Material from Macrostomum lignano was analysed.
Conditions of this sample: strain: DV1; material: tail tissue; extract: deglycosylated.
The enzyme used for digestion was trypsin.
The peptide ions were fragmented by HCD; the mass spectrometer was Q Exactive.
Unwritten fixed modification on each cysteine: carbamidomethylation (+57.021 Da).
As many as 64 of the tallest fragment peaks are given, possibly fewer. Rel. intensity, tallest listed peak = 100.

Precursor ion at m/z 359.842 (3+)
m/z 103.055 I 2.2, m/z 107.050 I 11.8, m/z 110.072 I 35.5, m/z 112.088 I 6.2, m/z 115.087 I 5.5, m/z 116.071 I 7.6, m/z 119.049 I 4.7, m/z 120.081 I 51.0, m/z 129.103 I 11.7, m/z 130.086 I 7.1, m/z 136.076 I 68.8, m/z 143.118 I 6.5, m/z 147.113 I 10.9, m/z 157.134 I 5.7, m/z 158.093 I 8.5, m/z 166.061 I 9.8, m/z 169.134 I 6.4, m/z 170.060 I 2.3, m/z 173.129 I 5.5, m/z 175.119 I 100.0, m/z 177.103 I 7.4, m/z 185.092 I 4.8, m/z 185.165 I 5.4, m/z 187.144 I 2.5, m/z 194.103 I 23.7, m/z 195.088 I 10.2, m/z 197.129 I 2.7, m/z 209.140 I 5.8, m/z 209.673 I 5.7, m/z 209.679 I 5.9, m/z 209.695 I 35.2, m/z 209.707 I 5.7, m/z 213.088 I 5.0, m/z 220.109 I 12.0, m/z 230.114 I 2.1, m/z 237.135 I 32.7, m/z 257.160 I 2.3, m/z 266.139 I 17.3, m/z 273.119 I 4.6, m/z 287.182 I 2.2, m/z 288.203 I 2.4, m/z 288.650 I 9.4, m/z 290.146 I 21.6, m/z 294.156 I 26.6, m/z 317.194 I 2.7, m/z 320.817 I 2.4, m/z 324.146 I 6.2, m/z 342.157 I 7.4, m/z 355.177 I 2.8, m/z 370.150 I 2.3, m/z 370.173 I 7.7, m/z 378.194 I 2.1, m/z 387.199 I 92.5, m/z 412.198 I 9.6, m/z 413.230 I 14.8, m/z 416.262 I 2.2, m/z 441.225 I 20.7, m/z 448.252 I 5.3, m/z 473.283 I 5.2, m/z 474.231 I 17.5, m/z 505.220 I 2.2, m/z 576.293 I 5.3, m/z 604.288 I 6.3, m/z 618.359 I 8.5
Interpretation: VHGFYSPDR [almost certain]
PTMs: none
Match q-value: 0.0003
Peak labels:
| m/z | ion |
|---|---|
| 110.072 | imm(H) |
| 112.088 | imm(R-NH3) |
| 120.081 | imm(F) |
| 136.076 | imm(Y) |
| 158.093 | y1-NH3 |
| 175.119 | y1 |
| 185.092 | internal-SP |
| 194.103 | y3^2 |
| 195.088 | internal-HG |
| 209.140 | a2 |
| 213.088 | internal-PD |
| 237.135 | b2 |
| 273.119 | y2-NH3 |
| 290.146 | y2 |
| 294.156 | b3 |
| 342.157 | internal-HGF |
| 370.173 | y3-NH3 |
| 387.199 | y3 |
| 413.230 | a4 |
| 441.225 | b4 |
| 474.231 | y4 |
| 505.220 | internal-HGFY |
| 576.293 | a5 |
| 604.288 | b5 |